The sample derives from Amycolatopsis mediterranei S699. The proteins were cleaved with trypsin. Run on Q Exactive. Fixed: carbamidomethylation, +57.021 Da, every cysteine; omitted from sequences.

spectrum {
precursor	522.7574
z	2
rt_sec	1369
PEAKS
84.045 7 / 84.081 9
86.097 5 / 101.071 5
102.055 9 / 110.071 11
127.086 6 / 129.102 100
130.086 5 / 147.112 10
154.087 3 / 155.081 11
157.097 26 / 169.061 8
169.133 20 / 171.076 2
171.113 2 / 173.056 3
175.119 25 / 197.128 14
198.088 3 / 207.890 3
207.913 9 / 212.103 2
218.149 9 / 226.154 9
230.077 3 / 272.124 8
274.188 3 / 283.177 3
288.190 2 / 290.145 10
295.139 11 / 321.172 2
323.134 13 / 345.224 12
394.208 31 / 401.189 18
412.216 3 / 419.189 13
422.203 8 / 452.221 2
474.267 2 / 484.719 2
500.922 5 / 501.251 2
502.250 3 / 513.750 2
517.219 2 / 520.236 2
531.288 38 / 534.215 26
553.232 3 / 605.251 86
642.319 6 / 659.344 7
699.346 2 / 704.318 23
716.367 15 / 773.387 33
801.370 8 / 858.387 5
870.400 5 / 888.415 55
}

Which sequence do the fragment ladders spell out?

The 2+ precursor ion, m/z 522.7574, has neutral mass 1043.500 Da.

y ladder, read from the C-terminal end, beginning with water plus a proton (19.018):
y1 175.119: +156.101 = R
y2 274.188: +99.069 = V
y3 345.224: +71.036 = A
y4 474.267: +129.043 = E
y5 531.288: +57.021 = G
y6 659.344: +128.056 = Q
y7 716.367: +57.023 = G
y8 773.387: +57.020 = G
y9 888.415: +115.028 = D
From: last y ion; to: whole peptide (MH+); difference: 156.09 = a mass that would fit R, or G + V

Series: b; read from: N-terminus; start: a proton (1.007):
b 157.097: +156.090 = a mass that would fit R, or G + V
b 272.124: +115.027 = D
b 870.400: +598.276 = an unassigned stretch
Going from the last b ion to the whole peptide (MH+ minus water): 156.10 = R

That gives [gap 156.090]DGGQGEAVR; these steps do not settle the rest.

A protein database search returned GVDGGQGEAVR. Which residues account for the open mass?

156.090: GV, 156.090 by calculation
Total: 1043.500 Da calculated, 1043.500 Da from the precursor.

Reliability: high
Labelled peaks:
y(1) 175.119
y(2) 274.188
y(3) 345.224
y(4) 474.267
y(5) 531.288
y(6) 659.344
y(7) 716.367
y(8) 773.387
y(9) 888.415
b(2) 157.097
b(3) 272.124
b(10) 870.400
y(6)-NH3 642.319
y(6)-H2O++ 321.172
y(7)-NH3 699.346
b(7)-H2O 553.232
a(2) 129.102
parent-H2O++ 513.750
int. AV 171.113
int. DG 173.056
int. DGG 230.077
immonium E-H2O 84.045
immonium Q 101.071
immonium E 102.055
Another precursor seems to contribute: EGGPVADEDR (2+), giving y(2) 290.145, y(3) 419.189, y(4) 534.215, y(5) 605.251, y(6) 704.318, y(7) 801.370